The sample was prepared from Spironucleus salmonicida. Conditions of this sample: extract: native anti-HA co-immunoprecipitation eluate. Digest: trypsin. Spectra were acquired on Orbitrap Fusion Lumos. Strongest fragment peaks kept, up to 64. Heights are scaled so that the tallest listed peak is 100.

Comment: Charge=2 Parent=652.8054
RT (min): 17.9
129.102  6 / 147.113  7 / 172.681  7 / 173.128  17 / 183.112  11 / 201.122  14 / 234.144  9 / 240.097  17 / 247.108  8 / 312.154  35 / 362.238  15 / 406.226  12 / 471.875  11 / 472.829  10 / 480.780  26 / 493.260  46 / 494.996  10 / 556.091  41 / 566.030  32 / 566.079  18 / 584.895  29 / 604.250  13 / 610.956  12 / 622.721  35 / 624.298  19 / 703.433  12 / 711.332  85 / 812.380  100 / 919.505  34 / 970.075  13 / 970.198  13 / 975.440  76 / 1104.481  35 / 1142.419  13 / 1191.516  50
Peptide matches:
1. LSEYTSMSSTAK	high, 99%
Modified residues: none
Elemental formula: C54H89N13O22S
Theoretical neutral mass: 1303.5966 Da
Precursor mass error: -0.3 ppm
Intensity explained: 58%
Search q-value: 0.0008
Precursor neutral mass: 1303.596 Da
Peak assignments: 129.102: y1-H2O, 147.113: y1, 173.128: a2, 183.112: b2-H2O, 201.122: b2, 312.154: b3-H2O, 406.226: y4, 493.260: y5, 624.298: y6, 711.332: y7, 812.380: y8, 975.440: y9, 1104.481: y10, 1191.516: y11